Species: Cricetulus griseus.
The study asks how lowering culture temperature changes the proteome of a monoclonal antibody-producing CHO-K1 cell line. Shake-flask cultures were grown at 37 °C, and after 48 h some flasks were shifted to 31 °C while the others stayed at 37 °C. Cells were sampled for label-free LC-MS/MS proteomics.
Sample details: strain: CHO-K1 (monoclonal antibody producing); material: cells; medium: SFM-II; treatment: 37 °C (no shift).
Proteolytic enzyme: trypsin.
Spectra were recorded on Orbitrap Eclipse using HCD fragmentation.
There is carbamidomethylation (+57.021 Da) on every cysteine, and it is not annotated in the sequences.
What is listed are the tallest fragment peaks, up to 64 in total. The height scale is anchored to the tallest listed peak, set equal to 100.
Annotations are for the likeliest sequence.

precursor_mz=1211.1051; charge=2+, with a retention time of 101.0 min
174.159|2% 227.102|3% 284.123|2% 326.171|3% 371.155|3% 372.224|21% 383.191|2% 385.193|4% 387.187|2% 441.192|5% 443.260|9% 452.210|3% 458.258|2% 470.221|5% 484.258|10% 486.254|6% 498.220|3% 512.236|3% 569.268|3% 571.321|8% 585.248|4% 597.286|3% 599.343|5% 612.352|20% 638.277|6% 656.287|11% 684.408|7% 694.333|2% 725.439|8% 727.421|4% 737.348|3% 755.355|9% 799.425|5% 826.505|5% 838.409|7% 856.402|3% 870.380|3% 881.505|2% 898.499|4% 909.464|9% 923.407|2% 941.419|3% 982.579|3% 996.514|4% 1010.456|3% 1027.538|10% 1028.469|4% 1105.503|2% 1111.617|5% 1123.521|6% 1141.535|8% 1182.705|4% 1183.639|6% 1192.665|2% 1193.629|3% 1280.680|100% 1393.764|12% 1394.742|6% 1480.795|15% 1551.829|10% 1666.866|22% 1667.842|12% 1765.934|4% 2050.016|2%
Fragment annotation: 372.22: y4 | 443.26: y5 +A | 571.32: y6 +Q | 684.41: y7 +I | 799.43: y8 +D | 898.50: y9 +V | 1027.54: y10 +E | 1183.64: y12 +GV | 1280.68: y13 +P | 1393.76: y14 +L | 1480.80: y15 +S | 1551.83: y16 +A | 1666.87: y17 +D | 1765.93: y18 +V | 996.51: y20²⁺ +PE | 656.29: b7 | 755.36: b8 +V | 870.38: b9 +D | 941.42: b10 +A | 1141.54: b12 +SL | 638.28: b7-H2O | 737.35: b8-H2O | 923.41: b10-H2O | 1123.52: b12-H2O | 227.10: internal PE | 284.12: internal GPE | 326.17: internal PEV | 371.16: internal SGPE | 383.19: internal GPEV | 387.19: internal DASL | 512.24: internal PEVDA | 597.29: internal PGVEVD
Call: GEVSGPEVDASLPGVEVDIQAPGAK [0.99]
Elemental formula: C104H169N27O39; Mass error: -4.7 ppm; Explained intensity: 67%; Bond coverage: 15 of 24; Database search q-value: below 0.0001; Protein match: Protein AHNAK2 isoform X2 (Ahnak2, A0A9J7FZR3); Protein's organism: Cricetulus griseus; Observed mass: 2420.196 Da